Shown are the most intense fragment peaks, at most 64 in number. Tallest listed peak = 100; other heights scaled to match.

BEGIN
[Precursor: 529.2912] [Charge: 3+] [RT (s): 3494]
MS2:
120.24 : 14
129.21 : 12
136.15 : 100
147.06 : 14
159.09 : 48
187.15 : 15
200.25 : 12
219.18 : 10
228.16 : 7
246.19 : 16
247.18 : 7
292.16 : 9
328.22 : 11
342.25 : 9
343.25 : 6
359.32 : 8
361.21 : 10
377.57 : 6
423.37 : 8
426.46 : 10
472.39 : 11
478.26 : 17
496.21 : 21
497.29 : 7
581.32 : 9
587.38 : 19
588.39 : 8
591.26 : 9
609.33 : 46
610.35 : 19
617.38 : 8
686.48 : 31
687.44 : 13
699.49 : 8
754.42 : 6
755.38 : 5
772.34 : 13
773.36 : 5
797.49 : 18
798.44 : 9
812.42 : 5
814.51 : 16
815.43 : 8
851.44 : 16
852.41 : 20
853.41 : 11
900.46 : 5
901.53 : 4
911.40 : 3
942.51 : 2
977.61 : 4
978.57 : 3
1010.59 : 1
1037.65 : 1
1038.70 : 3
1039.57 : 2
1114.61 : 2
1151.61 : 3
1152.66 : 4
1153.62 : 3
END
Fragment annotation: {"147.06": "y1", "246.19": "y2", "359.32": "y3", "472.39": "y4", "587.38": "y5", "686.48": "y6", "814.51": "y7", "977.61": "y8", "496.21": "b5", "609.33": "b6", "772.34": "b7", "900.46": "b8", "1114.61": "b10", "228.16": "y2-18", "342.25": "y3-17", "797.49": "y7-17", "478.26": "b5-18", "591.26": "b6-18", "754.42": "b7-18", "581.32": "y10^2+ or a6", "136.15": "imm Y", "497.29": "b5 M+1", "588.39": "y5 M+1", "610.35": "b6 M+1", "687.44": "y6 M+1", "773.36": "b7 M+1", "798.44": "y7-17 M+1", "815.43": "y7 M+1", "978.57": "y8 M+1"}
Proposed sequence: EHGTALYQVDLLVK 99%
Modifications: none | Calculated monoisotopic mass: 1584.8512 Da | Precursor error: +0.4 ppm | Cleavages seen: 9 of 13 | Precursor neutral mass: 1584.852 Da | Stretches of unproven order: E1-A5

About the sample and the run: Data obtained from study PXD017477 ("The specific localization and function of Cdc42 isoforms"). The sample under study is from Homo sapiens. The study asks whether the two splice isoforms of CDC42, the ubiquitous (CDC42u) and the brain isoform (CDC42b), bind different partners. GFP-tagged constitutively active forms of each isoform, and a GFP-only control, were expressed in HEK cells and pulled down with GFP-Trap beads. Co-precipitated proteins were identified by LC-MS/MS with 4 replicates per condition. Proteolysis was carried out with trypsin. The measurements used Orbitrap Fusion as the mass spectrometer and HCD for fragmentation. Fragment m/z values are accurate only to about 0.5.